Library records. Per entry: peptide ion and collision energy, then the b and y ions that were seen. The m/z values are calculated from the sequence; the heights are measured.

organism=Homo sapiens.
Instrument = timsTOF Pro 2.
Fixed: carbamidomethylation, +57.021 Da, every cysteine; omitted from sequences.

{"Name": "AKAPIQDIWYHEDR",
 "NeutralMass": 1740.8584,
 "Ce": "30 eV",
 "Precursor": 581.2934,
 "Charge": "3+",
 "m_z": [278.6273,290.1459,362.7030,453.1987,512.2847,556.2474,567.2542,593.8164,631.2834,719.3107,724.3988,736.3519,771.8704,905.3900,1018.4741,1023.5622,1133.5011,1261.5596,1374.6437],
 "height": [35,23,63,40,40,19,74,46,48,49,29,55,49,100,15,41,21,26,18],
 "ion": ["y4^2","y2","b7^2","y6^2","b9^2","y4","y8^2","b10^2","y9^2","y5","b7","y11^2","y12^2","y6","y7","b9","y8","y9","y10"]}

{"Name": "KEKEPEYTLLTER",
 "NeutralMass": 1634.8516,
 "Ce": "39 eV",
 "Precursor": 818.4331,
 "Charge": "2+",
 "m_z": [386.2398,515.2824,518.2933,631.3774,1121.5837,1378.7213],
 "height": [100,64,55,43,50,46],
 "ion": ["b3","b4","y4","y5","y9","y11"]}

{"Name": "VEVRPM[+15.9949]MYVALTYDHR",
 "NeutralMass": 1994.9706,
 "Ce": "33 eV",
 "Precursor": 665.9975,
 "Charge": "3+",
 "m_z": [312.1779,346.1616,430.2119,438.2221,484.2878,511.7435,561.2777,590.2681,596.7963,691.3158,804.3999,859.4164,875.4370,974.5054,1022.4798,1137.5687],
 "height": [46,76,65,58,27,42,74,21,46,45,38,100,36,30,48,37],
 "ion": ["y2","y5^2","b7^2","y7^2","b4","b8^2","b9^2","y4","b10^2","y5","y6","b7","y7","y8","b8","y9"]}

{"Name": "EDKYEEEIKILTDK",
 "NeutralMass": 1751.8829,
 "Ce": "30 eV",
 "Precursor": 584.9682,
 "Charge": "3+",
 "m_z": [359.2289,363.1874,373.1718,415.7709,476.2715,536.2351,544.8135,589.3555,609.3348,665.2777,717.4505,754.9139,794.3203,803.8960,830.5346,923.3629,1036.4469,1088.6198,1164.5419,1277.6260],
 "height": [37,35,64,57,68,25,64,69,38,30,98,26,23,100,18,18,27,17,12,28],
 "ion": ["y6^2","y3","b3","y7^2","y4","b4","y9^2","y5","y10^2","b5","y6","y12^2","b6","b13^2","y7","b7","b8","y9","b9","b10"]}

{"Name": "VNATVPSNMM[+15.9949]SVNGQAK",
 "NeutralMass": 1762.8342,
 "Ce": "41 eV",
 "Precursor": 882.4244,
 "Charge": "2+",
 "m_z": [386.2034,703.3734,850.4088,1279.5769,1361.6188],
 "height": [100,20,86,55,33],
 "ion": ["b4","y7","y8","y12","b13"]}

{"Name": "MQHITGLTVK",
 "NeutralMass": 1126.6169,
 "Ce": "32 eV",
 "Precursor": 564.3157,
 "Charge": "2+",
 "m_z": [347.2289,397.1653,510.2493,517.3344,618.3821,668.3185,731.4662,781.4025,868.5251,882.4502,981.5186],
 "height": [13,84,44,79,65,49,28,47,100,82,40],
 "ion": ["y3","b3","b4","y5","y6","b6","y7","b7","y8","b8","b9"]}

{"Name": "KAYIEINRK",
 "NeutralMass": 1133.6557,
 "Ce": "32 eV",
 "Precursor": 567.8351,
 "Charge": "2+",
 "m_z": [363.2027,417.2568,530.3409,605.3293,772.4676,935.5309,1006.5680],
 "height": [91,67,100,50,95,26,54],
 "ion": ["b3","y3","y4","b5","y6","y7","y8"]}

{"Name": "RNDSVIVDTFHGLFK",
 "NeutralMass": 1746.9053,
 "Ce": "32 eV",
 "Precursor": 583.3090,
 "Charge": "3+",
 "m_z": [374.7107,392.7192,464.2867,473.2103,572.2787,601.3456,685.3628,727.8730,748.4141,784.4312,801.4072,849.4617,899.4581,964.4887,1063.5571,1176.6411],
 "height": [51,63,15,30,100,40,30,40,28,28,4,34,25,72,30,42],
 "ion": ["y6^2","b7^2","y4","b4","b5","y5","b6","b13^2","y6","b7","b14^2","y7","b8","y8","y9","y10"]}

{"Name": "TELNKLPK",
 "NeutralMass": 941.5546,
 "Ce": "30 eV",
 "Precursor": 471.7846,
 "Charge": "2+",
 "m_z": [244.1656,344.1816,357.2496,458.2245,485.3446,586.3195,599.3875,699.4036,712.4716,796.4564],
 "height": [96,48,78,59,95,59,69,71,100,74],
 "ion": ["y2","b3","y3","b4","y4","b5","y5","b6","y6","b7"]}

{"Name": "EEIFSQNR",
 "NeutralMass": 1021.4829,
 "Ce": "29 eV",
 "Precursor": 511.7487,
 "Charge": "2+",
 "m_z": [259.0925,289.1619,372.1765,417.2205,504.2525,519.2449,651.3209,764.4050,848.3785,893.4476],
 "height": [91,80,58,100,76,47,62,53,51,71],
 "ion": ["b2","y2","b3","y3","y4","b4","y5","y6","b7","y7"]}

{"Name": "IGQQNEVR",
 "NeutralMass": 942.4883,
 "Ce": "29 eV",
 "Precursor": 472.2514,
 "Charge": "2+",
 "m_z": [274.1874,403.2299,517.2729,645.3315,773.3900,830.4115],
 "height": [42,51,27,17,51,100],
 "ion": ["y2","y3","y4","y5","y6","y7"]}

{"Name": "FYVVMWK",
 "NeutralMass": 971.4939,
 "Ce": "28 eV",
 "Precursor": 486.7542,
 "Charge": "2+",
 "m_z": [333.1921,464.2326,563.3010,662.3694,825.4327],
 "height": [85,80,52,77,100],
 "ion": ["y2","y3","y4","y5","y6"]}

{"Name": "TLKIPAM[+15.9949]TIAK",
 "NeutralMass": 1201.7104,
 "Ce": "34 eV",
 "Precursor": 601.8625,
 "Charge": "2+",
 "m_z": [215.1390,331.2340,343.2340,456.3181,650.3542,747.4069,860.4910,872.4910,985.5751,988.5859],
 "height": [29,22,40,57,52,100,58,26,19,17],
 "ion": ["b2","y3","b3","b4","y6","y7","y8","b8","b9","y9"]}